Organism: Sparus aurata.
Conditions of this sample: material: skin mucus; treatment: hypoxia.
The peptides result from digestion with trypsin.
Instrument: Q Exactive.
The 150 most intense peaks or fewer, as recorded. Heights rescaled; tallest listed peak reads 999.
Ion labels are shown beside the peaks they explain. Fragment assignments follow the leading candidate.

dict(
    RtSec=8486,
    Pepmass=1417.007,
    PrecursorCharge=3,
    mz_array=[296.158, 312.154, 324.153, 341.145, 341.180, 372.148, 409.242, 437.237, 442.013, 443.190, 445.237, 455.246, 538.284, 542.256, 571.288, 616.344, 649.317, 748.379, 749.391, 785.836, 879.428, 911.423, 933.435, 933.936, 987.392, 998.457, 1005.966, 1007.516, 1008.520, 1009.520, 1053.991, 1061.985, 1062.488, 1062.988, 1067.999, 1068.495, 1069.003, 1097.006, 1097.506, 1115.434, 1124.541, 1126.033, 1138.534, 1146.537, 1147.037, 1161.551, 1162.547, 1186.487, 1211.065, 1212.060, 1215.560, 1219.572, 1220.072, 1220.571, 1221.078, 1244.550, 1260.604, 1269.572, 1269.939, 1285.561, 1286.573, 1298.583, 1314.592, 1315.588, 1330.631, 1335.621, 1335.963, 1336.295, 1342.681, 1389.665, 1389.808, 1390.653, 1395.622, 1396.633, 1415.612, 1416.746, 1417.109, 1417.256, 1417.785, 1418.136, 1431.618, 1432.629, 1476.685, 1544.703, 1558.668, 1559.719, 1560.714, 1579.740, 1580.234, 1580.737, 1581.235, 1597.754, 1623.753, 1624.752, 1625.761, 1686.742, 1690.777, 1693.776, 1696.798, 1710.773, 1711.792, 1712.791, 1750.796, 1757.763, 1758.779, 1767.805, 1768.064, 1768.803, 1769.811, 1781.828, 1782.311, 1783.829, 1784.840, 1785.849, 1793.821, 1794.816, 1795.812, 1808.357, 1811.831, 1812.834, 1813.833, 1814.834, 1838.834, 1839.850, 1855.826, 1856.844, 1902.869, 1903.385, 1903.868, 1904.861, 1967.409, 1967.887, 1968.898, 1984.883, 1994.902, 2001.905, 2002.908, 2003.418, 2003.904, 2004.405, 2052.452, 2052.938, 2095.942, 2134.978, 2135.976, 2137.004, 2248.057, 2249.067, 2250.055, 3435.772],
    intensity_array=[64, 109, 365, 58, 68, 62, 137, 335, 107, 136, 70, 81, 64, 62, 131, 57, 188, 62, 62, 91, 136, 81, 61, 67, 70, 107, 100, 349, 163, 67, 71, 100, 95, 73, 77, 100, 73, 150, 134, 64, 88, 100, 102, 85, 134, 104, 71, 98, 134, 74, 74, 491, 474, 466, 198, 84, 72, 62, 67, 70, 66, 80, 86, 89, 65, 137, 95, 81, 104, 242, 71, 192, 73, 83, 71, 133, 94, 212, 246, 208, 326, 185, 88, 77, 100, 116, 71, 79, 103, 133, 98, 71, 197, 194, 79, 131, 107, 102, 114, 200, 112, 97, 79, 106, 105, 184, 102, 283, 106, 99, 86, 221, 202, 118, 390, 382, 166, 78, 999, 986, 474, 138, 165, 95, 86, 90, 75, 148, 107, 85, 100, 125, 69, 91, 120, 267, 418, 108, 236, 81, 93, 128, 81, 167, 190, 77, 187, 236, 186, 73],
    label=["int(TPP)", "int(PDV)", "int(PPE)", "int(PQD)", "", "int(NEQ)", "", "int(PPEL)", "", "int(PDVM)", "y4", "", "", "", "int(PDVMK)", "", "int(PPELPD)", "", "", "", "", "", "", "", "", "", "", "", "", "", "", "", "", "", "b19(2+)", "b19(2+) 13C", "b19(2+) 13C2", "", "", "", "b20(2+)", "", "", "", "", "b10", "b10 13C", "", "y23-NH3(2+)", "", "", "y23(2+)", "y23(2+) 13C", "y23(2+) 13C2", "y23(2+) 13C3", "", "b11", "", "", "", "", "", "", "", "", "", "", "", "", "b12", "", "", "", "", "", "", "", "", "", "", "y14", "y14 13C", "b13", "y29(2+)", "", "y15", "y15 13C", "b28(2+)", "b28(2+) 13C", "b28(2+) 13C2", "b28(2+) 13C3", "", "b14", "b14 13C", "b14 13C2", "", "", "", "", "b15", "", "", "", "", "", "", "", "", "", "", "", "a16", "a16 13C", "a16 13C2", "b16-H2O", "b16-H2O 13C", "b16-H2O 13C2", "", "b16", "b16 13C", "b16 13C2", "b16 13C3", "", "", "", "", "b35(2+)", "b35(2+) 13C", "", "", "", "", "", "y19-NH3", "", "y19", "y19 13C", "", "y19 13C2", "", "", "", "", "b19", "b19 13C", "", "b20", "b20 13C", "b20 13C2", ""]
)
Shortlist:
1. LGDDSFEQLRVESFSTPPELPDVMKPQDSGSTANEQAVQ, 90%
Modifications: none; Theoretical neutral mass: 4247.9805 Da; Taxon: Sparus aurata